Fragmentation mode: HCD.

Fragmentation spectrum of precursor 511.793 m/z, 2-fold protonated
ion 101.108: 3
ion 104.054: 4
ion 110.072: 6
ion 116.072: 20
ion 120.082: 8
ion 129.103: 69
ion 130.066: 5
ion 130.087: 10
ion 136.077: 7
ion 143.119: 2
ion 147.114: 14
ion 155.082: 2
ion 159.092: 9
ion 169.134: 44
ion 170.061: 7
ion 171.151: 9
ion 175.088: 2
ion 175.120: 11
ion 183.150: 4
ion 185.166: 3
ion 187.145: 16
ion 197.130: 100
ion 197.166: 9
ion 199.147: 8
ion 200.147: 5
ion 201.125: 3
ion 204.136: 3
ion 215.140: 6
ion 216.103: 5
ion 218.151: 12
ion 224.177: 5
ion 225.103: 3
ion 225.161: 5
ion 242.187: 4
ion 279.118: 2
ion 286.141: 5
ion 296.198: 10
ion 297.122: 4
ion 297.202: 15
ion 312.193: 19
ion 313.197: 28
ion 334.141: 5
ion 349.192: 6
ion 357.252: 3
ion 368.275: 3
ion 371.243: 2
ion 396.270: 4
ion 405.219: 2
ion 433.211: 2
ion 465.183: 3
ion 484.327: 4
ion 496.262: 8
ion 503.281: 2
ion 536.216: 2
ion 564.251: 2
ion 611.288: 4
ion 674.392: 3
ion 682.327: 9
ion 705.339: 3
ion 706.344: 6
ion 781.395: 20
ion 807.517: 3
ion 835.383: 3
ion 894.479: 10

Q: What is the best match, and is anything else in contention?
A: KLVADFMAK (99%)

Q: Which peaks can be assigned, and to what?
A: 147.114 y1 +K; 218.151 y2 +A; 349.192 y3 +M; 496.262 y4 +F; 611.288 y5 +D; 682.327 y6 +A; 781.395 y7 +V; 894.479 y8 +L; 242.187 b2 +KL; 674.392 b6; 129.103 y1-H2O; 130.087 y1-NH3; 201.125 y2-NH3; 224.177 b2-H2O; 225.161 b2-NH3; 101.108 a1; 503.281 precursor-NH3 2+; 286.141 int(VAD); 334.141 int(ADF); 433.211 int(VADF); 465.183 int(ADFM); 104.054 M immonium; 120.082 F immonium

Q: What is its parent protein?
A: Alcohol dehydrogenase 1A (ADH1A, P07327), residues 331 to 339; number of other genes with the same peptide: 2.

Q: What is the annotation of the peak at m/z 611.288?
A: Peak m/z 611.288 -> y5: the last 5 residues (DFMAK), charge 1+.